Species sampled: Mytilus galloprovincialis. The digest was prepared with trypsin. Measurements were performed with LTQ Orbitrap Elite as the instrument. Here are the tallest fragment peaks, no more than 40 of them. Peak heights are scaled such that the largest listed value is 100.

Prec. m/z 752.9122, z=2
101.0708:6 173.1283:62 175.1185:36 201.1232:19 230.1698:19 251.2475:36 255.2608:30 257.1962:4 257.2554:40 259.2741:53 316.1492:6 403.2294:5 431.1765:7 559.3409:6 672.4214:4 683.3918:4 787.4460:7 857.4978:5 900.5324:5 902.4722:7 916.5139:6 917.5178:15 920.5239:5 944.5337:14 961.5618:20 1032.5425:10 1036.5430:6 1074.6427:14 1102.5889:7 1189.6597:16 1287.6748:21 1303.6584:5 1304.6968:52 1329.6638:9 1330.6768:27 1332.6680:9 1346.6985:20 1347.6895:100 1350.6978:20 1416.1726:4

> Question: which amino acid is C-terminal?
Arginine, written R.

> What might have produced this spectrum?
TVDDLSNK[TMT6plex]IDR
Probability: 99%
Competing matches: none

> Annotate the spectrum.
173.1283 a2+ | 175.1185 y1+ | 201.1232 b2+ | 230.1698 cleaved tag | 316.1492 b3+ | 403.2294 y3+ | 431.1765 b4+ | 559.3409 int. SNK[TMT6plex] | 672.4214 int. LSNK[TMT6plex] | 857.4978 y5-NH3+ | 944.5337 y6-NH3+ | 961.5618 y6+ | 1074.6427 y7+ | 1102.5889 b8+ | 1189.6597 y8+ | 1287.6748 y9-NH3+ | 1304.6968 y9+

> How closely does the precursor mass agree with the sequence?
Taking 752.9121 as the calculated m/z, the error equals +0.2 ppm.

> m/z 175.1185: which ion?
m/z 175.1185 corresponds to y1+, i.e. the last residue (R), charge 1+.

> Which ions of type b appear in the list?
b2, b3, b4 and b8.